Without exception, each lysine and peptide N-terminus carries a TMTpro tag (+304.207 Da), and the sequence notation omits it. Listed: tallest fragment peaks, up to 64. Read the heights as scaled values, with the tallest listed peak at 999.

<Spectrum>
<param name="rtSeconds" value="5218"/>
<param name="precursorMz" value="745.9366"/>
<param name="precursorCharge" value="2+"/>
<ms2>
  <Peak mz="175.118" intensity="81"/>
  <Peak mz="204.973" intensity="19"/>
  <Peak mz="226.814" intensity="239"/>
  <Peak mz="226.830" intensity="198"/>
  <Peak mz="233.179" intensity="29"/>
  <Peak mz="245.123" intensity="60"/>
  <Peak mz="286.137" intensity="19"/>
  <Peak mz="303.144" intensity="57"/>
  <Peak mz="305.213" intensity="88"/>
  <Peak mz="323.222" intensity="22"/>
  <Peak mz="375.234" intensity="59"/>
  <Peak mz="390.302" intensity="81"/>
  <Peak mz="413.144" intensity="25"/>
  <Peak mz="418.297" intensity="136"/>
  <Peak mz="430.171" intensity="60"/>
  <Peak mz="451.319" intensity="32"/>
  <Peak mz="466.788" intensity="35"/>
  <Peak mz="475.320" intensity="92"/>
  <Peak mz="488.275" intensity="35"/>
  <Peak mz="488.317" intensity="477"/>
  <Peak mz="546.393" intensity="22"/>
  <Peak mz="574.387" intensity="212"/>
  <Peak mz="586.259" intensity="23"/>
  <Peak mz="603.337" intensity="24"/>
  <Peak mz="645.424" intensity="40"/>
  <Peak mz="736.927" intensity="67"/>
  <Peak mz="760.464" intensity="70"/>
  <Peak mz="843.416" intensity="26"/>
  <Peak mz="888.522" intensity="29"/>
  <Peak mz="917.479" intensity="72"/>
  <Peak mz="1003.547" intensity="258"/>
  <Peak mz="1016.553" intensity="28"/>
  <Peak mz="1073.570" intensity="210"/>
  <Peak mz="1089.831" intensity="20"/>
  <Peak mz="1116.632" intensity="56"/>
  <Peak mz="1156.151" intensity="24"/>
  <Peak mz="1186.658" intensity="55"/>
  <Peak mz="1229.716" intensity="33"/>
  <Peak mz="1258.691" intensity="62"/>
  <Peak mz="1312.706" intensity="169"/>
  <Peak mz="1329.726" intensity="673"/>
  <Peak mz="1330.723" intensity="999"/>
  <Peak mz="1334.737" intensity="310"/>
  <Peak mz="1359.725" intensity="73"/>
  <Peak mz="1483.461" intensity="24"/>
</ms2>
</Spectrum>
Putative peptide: LGVWQDILSR 99%
Mods: only the fixed ones
Molecular formula: C62[13C]7H112N16[15N]2O18
Theoretical neutral mass: 1489.8578 Da
Error: +0.6 ppm
Explained intensity: 41%
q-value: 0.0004
Stretches of unproven order: none
Annotation: y1 175.118; y3 375.234; y4 488.317; y5 603.337; y7 917.479; y8 1016.553; y9 1073.570; b1 418.297; b2 475.320; b3 574.387; b4 760.464; b5 888.522; b6 1003.547; b7 1116.632; b8 1229.716; y2-NH3 245.123; a1 390.302; a3 546.393; prec-H2O++ 736.927; WQD internal 430.171; whole tag 305.213

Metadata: Proteolytic enzyme: trypsin. Spectra from Orbitrap Fusion Lumos.